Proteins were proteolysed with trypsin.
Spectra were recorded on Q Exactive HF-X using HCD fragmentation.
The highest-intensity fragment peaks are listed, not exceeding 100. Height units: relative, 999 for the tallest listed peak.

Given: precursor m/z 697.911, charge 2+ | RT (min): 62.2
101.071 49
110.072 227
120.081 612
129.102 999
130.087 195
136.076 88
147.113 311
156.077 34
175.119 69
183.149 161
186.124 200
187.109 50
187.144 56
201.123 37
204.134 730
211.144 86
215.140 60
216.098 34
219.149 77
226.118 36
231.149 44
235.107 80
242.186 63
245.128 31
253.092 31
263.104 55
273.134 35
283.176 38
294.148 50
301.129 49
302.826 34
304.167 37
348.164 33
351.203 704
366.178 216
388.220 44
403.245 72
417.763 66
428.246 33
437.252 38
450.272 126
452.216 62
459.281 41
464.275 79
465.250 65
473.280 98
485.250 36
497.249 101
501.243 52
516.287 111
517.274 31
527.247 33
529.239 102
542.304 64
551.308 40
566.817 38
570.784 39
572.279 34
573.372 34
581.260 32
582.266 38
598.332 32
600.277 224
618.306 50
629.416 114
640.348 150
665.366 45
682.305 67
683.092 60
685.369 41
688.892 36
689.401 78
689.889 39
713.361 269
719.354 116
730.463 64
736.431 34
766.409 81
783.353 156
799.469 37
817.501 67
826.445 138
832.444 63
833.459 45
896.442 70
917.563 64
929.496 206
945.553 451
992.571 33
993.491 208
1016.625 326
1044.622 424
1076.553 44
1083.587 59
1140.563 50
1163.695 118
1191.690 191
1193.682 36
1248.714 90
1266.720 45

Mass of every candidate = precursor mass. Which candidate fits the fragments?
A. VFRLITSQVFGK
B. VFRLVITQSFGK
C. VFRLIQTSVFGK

A (VFRLITSQVFGK).

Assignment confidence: almost certain
Labelled peaks: y1 at 147.113, y2 at 204.134, y3 at 351.203, y4 at 450.272, y6 at 665.366, y7 at 766.409, y9 at 992.571, b3 at 403.245, b5 at 629.416, b6 at 730.463, b7 at 817.501, b8 at 945.553, b8++ at 473.280, b9 at 1044.622, b10 at 1191.690, b11 at 1248.714, y1-H2O at 129.102, y1-NH3 at 130.087, y2-H2O at 186.124, y2-NH3 at 187.109, b8-H2O++ at 464.275, a2 at 219.149, a8 at 917.563, a9 at 1016.625, a10 at 1163.695, prec-NH3++ at 689.401, int. IT-CO at 187.144, int. IT at 215.140, int. SQ at 216.098, int. VFG at 304.167, Q immonium at 101.071, F immonium at 120.081